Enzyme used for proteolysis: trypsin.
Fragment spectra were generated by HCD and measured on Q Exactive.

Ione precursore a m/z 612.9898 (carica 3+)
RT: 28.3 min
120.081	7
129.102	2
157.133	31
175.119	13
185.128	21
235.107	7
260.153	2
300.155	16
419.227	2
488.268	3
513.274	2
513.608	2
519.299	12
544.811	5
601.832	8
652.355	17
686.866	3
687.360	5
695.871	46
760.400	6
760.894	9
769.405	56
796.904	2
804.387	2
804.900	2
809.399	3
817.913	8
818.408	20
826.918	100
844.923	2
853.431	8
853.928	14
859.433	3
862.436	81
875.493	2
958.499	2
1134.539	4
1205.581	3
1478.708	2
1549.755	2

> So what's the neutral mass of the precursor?
1835.948 Da [(m/z − 1.00728) × 3].

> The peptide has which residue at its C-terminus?
Arginine, R.

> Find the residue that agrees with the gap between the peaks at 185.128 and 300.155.
The residue matching the gap of 115.027 is aspartate (D), residue mass 115.027.

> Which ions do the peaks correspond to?
y1 (175.119); y4 (519.299); y4^2+ (260.153); y8^2+ (488.268); y9^2+ (544.811); y10^2+ (601.832); y11^2+ (652.355); y12^2+ (695.871); y13^2+ (769.405); y13^3+ (513.274); y14^2+ (826.918); b2 (185.128); b3 (300.155); b8 (862.436); y7-NH3 (859.433); y8-NH3 (958.499); y12-H2O^2+ (686.866); y12-NH3^2+ (687.360); y13-H2O^2+ (760.400); y13-NH3^2+ (760.894); y14-H2O^2+ (817.913); y14-NH3^2+ (818.408); y15-H2O^2+ (853.431); y15-NH3^2+ (853.928); a2 (157.133); internal FS (235.107); imm(F) (120.081); y13^3+ iso1 (513.608)

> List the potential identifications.
1) IADFSTNLVNKDSTRR (prob. 99%)